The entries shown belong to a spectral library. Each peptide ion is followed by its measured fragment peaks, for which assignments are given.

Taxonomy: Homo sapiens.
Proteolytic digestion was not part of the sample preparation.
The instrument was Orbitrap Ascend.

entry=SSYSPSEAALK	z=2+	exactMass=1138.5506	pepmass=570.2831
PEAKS
119.050(1%), 129.066(4%), 129.102(7%) <y_1-H2O>, 130.086(2%) <y_1-NH3>, 136.076(39%) <immonium Y>
143.082(2%) <int. AA>, 147.077(7%) <a_2>, 147.113(2%) <y_1>, 175.072(5%) <b_2>, 182.081(3%)
223.108(9%) <int. SY-CO>, 251.103(9%) <int. SY>, 260.196(2%) <y_2>, 314.135(1%) <int. PSE>, 320.125(15%) <b_3-H2O>
331.235(2%) <y_3>, 338.136(3%) <b_3>, 392.713(2%) <y_8-H2O^2>, 400.257(2%), 401.720(2%) <y_8^2>
402.272(2%) <y_4>, 407.157(3%) <b_4-H2O>, 425.167(6%) <b_4>, 456.210(3%) <int. PSEAA>, 471.294(3%)
505.258(2%), 543.241(2%), 552.350(3%), 618.346(4%) <y_6>, 656.325(2%)
715.399(100%) <y_7>, 802.432(52%) <y_8>, 887.465(3%), 899.485(2%), 947.484(5%) <y_9-H2O>
958.508(2%), 965.496(29%) <y_9>, 1012.574(1%), 1121.549(10%), 1137.585(4%)
$$$$
Certainty: almost certain

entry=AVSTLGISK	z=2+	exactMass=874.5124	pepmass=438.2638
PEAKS
120.081(2%), 129.102(5%) <y_1-H2O>, 130.086(1%) <y_1-NH3>, 131.070(4%), 133.086(9%)
136.076(2%), 143.118(40%) <a_2>, 147.113(2%) <y_1>, 161.092(2%), 171.113(6%) <b_2>
175.097(4%), 177.112(4%), 208.108(1%), 216.135(2%) <y_2-H2O>, 234.145(10%) <y_2>
251.150(2%), 253.165(3%), 258.145(2%) <b_3>, 284.161(2%), 323.171(1%)
327.202(21%), 339.201(6%), 341.181(4%) <b_4-H2O>, 341.218(3%), 347.230(2%) <y_3>
359.193(8%) <b_4>, 404.251(11%) <y_4>, 436.257(2%), 444.282(4%) <a_5>, 454.266(3%) <b_5-H2O>
472.276(2%) <b_5>, 517.335(9%) <y_5>, 618.381(8%) <y_6>, 652.368(5%), 659.350(2%)
669.392(2%), 687.405(4%) <y_7-H2O>, 705.414(100%) <y_7>, 804.484(3%) <y_8>, 856.468(4%)
$$$$
Certainty: almost certain